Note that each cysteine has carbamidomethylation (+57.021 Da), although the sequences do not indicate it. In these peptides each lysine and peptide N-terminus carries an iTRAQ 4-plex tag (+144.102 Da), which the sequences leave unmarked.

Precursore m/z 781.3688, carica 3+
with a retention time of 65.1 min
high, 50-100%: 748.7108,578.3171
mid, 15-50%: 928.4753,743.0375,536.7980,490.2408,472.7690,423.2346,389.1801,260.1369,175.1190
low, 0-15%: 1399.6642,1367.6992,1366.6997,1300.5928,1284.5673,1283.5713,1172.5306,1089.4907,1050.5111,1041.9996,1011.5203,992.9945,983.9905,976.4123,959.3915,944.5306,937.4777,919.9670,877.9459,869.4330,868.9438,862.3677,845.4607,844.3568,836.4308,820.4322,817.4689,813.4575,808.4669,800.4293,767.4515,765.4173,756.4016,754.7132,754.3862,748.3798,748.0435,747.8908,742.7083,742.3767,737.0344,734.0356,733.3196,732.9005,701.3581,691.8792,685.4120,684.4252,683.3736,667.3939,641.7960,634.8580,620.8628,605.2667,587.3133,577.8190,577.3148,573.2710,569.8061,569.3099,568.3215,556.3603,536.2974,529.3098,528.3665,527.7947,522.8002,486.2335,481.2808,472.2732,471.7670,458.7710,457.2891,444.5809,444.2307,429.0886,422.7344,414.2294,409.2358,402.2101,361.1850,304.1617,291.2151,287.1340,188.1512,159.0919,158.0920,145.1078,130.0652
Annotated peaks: cleaved tag = 145.1078 | y1-NH3 = 158.0920 | imm. W = 159.0919 | y1 = 175.1190 | b1 = 260.1369 | y2-NH3 = 287.1340 | y2 = 304.1617 | a2 = 361.1850 | b2 = 389.1801 | b5-H2O^2+ = 414.2294 | b5^2+ = 423.2346 | internal-PSK = 457.2891 | b6^2+ = 472.7690 | b3 = 486.2335 | y3 = 490.2408 | b7-H2O^2+ = 527.7947 | b7^2+ = 536.7980 | internal-PSKV = 556.3603 | b4 = 573.2710 | b8-H3PO4^2+ = 578.3171 | y4 = 605.2667 | b9-H3PO4^2+ = 634.8580 | internal-PSKVQ = 684.4252 | b10-H3PO4^2+ = 691.8792 | y5 = 733.3196 | precursor-H3PO4^3+ = 748.7108 | b11-H3PO4^2+ = 756.4016 | a5 = 817.4689 | b12-H3PO4^2+ = 820.4322 | y12-H3PO4^2+ = 836.4308 | y6-H2O = 844.3568 | b5 = 845.4607 | y6 = 862.3677 | b13-H3PO4^2+ = 877.9459 | y14-H3PO4^2+ = 928.4753 | b6 = 944.5306 | y7-NH3 = 959.3915 | y7 = 976.4123 | y15-H3PO4^2+ = 992.9945 | y8 = 1089.4907 | y9-H3PO4 = 1172.5306 | y10-H3PO4 = 1300.5928 | b9 = 1366.6997 | b9 iso1 = 1367.6992 | y11-H3PO4 = 1399.6642
Rank 1: DEPSKVQT(ph)LNEQDWER
Probability correct: 0.99
Also possible: none
Modified residues: phosphorylation on T8; Molecular formula: C91[13C]6H153N26[15N]2O37P; Calculated monoisotopic mass: 2341.0831 Da; Error: +0.6 ppm; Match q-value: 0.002; Protein: Liprin-alpha-1 (PPFIA1, Q13136); Species: Homo sapiens; Precursor neutral mass: 2341.085 Da

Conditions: The sample comes from Homo sapiens. The sample: strain: HCT116; material: cells; extract: IMAC phosphopeptide enrichment; itraq mix: metastatic clone (116, 117) and non-metastatic parent clone (114, 115). The digest was prepared with trypsin. Instrument of acquisition: LTQ Orbitrap Velos.